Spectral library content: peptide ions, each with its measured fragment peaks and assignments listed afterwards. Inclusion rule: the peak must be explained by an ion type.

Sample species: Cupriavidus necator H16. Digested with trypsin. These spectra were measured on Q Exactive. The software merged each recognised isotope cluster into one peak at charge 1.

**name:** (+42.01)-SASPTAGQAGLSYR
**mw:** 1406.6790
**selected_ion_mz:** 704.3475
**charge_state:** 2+
101.072 8 immonium Q
102.056 4 a1
112.088 5 immonium R-NH3
136.076 11 immonium Y
141.067 4 AS-H2O internal
157.098 6 SP-CO internal
158.093 6 y1-NH3
159.077 6 AS internal
167.082 4 SP-H2O internal
171.114 35 GL internal
173.093 4 a2
175.120 35 y1
181.098 31 PT-H2O internal
183.077 100 b2-H2O
185.093 5 SP internal
186.088 5 GQ internal
199.109 23 PT internal
201.088 34 b2
252.135 20 PTA-H2O internal
257.126 8 AGQ internal
258.146 4 GLS internal
260.126 18 a3
270.110 14 b3-H2O
270.146 6 PTA internal
288.120 20 b3
321.157 9 y2-NH3
327.165 7 PTAG internal
338.184 9 y2
408.190 6 y3-NH3
425.216 20 y3
455.226 6 PTAGQ internal
468.210 6 b5-H2O
538.302 7 y4
595.321 33 y5
666.359 43 y6
794.417 13 y7
851.438 78 y8
922.476 66 y9
1005.514 4 y10-H2O
1023.523 45 y10
1102.571 5 y11-H2O
1103.557 8 y11-NH3
1120.576 95 y11
//
How sure: 99%